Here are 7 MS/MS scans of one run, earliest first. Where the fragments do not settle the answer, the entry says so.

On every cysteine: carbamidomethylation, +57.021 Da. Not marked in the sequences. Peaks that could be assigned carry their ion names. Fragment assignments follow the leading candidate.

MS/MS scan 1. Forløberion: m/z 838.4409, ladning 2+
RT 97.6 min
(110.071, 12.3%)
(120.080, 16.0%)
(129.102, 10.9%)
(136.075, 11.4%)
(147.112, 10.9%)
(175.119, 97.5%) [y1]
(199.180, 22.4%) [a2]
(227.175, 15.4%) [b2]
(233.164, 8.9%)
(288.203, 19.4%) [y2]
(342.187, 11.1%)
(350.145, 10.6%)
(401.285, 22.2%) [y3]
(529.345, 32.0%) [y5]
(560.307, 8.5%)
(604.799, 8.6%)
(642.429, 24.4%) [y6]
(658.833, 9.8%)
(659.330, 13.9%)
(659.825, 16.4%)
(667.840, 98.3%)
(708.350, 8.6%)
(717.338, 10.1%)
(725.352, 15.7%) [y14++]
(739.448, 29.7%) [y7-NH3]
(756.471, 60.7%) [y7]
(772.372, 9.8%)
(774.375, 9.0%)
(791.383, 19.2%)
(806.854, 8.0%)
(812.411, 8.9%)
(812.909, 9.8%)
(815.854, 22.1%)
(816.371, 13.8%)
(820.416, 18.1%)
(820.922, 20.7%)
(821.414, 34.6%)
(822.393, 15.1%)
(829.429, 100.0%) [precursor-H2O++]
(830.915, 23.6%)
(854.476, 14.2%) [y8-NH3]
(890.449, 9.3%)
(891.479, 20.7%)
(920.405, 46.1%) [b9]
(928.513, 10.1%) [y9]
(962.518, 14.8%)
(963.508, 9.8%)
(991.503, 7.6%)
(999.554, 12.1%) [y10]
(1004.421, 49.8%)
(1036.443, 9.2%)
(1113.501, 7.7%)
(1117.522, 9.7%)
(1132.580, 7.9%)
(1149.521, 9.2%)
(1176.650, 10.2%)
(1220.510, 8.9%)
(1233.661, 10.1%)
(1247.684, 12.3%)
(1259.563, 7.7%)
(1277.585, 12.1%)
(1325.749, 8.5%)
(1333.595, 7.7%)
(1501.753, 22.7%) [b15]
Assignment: LLDQGQAGDNIGALIR with a sodium ion in place of a proton (+21.982 Da); the site is not settled
Posterior probability: 90%

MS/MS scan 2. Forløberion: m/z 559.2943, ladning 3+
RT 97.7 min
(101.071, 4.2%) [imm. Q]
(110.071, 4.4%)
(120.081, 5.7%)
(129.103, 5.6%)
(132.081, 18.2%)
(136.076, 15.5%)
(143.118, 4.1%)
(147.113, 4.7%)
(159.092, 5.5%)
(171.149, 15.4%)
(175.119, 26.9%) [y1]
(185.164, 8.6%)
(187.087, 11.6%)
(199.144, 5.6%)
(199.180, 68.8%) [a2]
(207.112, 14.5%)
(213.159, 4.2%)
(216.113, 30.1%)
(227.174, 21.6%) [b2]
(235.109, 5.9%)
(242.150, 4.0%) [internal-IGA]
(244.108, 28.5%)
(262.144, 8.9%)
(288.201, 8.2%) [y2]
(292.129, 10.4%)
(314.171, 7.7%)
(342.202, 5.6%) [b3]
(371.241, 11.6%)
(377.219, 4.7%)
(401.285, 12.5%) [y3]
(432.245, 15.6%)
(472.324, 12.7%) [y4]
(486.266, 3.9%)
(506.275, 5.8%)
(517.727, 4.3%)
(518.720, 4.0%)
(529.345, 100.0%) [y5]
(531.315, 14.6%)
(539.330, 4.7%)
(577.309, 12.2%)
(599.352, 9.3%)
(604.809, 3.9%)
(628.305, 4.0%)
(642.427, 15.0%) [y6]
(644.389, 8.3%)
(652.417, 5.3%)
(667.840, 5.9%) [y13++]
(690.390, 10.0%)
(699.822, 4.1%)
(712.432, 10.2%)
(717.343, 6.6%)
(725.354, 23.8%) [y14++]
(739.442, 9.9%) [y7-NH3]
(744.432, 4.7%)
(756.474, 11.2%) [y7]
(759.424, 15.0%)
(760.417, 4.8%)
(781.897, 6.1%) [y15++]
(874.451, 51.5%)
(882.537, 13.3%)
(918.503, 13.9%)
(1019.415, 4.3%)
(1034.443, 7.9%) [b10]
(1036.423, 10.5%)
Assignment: LLDQGQAGDNIGALIR with a sodium ion in place of a proton (+21.982 Da); the site is not settled
Posterior probability: 90%

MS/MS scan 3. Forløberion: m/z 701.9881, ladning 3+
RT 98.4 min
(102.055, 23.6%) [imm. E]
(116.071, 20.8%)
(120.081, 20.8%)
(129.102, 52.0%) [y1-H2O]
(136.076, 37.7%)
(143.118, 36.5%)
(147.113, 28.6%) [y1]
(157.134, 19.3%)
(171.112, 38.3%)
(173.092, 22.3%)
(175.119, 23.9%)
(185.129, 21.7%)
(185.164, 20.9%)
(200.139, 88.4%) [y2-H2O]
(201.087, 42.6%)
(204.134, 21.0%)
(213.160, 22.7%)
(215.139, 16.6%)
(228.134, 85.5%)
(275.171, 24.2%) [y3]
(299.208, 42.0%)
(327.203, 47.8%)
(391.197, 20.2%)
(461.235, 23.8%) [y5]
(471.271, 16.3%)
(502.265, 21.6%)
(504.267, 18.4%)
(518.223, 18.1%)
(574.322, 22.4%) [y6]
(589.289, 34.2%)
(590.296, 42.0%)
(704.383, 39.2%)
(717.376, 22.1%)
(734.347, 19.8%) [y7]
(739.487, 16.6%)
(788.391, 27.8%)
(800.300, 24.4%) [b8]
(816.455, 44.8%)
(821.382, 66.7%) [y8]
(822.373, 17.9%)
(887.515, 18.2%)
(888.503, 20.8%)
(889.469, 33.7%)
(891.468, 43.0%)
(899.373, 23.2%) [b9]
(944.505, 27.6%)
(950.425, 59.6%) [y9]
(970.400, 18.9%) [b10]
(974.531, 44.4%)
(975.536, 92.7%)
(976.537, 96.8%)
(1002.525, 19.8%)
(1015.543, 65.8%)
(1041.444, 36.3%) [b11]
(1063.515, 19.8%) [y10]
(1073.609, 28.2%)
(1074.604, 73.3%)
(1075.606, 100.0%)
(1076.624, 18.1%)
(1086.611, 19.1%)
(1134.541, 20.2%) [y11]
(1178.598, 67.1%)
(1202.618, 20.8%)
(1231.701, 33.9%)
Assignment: VDGD(-h2o)SESQVAAIESCIADGAK
Posterior probability: 25%
Next best: VD(-h2o)GDSESQVAAIESCIADGAK - 25%; VDGDSES(-h2o)QVAAIESCIADGAK - 15%; VDGDS(-h2o)ESQVAAIESCIADGAK - 15%
The fragments leave the site open.

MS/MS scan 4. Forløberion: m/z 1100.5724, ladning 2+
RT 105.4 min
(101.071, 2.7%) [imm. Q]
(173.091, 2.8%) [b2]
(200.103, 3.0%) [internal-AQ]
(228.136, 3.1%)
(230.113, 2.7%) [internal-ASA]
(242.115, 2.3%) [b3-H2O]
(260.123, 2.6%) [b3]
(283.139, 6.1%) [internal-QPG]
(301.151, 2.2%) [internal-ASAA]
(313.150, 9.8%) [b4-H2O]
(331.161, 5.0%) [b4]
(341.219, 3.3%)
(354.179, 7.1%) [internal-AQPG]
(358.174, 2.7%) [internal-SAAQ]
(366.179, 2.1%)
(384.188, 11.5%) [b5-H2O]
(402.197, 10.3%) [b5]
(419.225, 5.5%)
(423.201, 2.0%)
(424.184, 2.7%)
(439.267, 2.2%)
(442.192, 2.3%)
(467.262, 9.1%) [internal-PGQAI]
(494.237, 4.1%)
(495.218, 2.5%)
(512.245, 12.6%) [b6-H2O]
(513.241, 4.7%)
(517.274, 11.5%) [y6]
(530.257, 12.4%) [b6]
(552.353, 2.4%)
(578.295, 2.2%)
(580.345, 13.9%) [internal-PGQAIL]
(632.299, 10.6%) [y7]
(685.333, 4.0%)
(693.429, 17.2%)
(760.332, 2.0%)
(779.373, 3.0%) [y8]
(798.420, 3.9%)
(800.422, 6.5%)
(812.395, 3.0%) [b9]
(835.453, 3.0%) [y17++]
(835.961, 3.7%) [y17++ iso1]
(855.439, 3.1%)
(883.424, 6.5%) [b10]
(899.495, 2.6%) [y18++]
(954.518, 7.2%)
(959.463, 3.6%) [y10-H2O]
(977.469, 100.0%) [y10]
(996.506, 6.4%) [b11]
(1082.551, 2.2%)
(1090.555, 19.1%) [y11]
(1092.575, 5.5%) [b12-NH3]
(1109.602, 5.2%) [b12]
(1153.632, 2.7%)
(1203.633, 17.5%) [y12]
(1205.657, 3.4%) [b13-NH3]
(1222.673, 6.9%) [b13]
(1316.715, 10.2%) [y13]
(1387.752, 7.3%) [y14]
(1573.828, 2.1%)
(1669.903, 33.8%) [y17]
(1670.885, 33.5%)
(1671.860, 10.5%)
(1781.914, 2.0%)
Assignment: TASAAQPGQAILIPTFN(deam)GGNAAK at M+1
Posterior probability: 90%
Modified residues: deamidation on N17

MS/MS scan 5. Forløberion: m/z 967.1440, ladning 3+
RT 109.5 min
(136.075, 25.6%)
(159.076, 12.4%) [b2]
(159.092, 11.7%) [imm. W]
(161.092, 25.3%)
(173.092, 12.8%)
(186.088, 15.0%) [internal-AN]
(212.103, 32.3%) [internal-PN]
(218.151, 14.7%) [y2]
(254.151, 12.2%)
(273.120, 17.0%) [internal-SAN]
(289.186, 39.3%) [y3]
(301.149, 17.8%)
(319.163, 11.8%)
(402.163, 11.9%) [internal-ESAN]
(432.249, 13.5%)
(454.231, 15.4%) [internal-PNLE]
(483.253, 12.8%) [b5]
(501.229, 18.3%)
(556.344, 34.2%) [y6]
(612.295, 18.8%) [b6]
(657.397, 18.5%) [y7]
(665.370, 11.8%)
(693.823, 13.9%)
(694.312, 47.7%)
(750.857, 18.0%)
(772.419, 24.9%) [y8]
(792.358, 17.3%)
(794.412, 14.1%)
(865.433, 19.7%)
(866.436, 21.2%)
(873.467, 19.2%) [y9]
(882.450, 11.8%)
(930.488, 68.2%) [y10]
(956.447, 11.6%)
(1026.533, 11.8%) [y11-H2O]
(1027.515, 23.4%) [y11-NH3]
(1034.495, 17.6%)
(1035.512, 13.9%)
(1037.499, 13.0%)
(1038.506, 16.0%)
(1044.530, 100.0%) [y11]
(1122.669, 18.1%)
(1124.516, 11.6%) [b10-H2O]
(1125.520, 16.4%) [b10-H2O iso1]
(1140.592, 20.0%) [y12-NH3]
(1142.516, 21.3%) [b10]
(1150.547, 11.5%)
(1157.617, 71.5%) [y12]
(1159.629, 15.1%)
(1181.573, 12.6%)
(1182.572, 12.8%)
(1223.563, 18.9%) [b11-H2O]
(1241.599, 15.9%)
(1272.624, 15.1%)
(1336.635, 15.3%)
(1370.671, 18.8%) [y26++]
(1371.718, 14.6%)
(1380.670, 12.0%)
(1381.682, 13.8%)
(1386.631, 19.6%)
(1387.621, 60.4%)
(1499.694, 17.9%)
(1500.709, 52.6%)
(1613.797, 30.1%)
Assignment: GTPNLENETWVESANVINGTDTPAVAAK at M+1
Posterior probability: 95%
Next best: GTPNLENETWVESAN(deam)VINGTDTPAVAAK - 5%
The extra dalton could be deamidation or an isotope peak.
Modified residues: none

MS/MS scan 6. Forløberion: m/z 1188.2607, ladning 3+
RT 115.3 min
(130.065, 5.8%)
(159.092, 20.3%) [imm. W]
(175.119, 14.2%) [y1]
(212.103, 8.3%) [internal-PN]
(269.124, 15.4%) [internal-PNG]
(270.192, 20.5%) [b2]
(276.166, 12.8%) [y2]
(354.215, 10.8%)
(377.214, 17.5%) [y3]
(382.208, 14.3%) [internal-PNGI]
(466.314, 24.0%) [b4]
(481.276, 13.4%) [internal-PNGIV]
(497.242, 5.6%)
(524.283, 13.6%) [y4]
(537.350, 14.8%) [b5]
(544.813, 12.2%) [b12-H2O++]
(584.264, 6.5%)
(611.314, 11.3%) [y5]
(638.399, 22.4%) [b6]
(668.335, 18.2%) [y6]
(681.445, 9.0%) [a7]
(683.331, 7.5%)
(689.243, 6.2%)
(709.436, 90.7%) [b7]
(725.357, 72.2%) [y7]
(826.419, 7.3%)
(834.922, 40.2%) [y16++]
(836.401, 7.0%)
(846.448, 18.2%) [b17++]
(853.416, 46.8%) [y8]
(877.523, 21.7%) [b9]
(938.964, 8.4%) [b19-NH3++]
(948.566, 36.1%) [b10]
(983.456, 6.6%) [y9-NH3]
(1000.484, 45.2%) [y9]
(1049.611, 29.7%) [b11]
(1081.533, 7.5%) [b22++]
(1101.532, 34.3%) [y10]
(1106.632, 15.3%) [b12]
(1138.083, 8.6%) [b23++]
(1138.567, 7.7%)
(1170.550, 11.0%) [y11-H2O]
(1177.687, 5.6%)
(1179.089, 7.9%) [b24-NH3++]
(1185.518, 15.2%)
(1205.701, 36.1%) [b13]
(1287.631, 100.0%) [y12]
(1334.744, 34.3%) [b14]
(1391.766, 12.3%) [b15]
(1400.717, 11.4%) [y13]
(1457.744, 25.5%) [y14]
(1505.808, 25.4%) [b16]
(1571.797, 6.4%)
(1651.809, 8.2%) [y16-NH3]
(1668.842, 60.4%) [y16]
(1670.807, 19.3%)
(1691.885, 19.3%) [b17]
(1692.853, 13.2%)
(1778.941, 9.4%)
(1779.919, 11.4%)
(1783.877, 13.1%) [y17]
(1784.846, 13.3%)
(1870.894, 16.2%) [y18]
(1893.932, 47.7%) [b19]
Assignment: RLPVATAPAATGVEGNWSDPNGIVSTFQGGSFTTR at M+1
Posterior probability: 99%
Modified residues: none

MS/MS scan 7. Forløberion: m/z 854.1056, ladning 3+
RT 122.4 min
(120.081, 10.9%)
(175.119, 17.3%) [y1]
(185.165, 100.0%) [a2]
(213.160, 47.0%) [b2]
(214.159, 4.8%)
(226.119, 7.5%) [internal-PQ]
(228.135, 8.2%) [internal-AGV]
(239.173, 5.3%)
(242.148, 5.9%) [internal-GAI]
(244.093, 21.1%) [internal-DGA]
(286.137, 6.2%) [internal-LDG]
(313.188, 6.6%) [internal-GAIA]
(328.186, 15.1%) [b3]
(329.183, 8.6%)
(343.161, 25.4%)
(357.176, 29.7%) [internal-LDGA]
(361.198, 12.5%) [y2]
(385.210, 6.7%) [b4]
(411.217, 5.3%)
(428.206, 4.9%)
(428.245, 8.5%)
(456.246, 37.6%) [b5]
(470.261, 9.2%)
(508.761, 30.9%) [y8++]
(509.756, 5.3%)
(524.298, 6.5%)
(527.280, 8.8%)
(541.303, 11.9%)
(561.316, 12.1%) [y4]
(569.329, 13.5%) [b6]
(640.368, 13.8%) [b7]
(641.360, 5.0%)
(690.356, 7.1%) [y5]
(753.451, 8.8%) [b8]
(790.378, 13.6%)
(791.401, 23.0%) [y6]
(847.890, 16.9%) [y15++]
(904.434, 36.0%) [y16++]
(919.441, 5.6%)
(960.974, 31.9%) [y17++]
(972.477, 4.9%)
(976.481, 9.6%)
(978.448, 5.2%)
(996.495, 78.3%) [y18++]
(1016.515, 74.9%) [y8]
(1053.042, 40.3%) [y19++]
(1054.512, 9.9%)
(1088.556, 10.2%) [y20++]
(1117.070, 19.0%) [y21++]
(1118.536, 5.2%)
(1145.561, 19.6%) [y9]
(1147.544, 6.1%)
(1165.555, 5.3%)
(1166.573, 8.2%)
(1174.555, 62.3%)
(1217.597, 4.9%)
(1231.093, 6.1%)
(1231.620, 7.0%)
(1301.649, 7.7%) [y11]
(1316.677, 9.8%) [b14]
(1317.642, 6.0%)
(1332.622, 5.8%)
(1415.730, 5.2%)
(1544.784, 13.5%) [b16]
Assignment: VLDGAIALLDANAGVEPQTETVWR + a sodium ion in place of a proton (+21.982 Da) (site open)
Posterior probability: 90%

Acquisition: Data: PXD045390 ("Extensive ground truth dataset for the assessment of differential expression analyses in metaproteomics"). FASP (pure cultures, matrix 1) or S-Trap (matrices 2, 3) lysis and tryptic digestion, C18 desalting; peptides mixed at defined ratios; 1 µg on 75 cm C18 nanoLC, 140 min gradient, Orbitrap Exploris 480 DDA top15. Proteins were subjected to digestion with trypsin. MS instrument: Orbitrap Exploris 480 | fragmentation: HCD.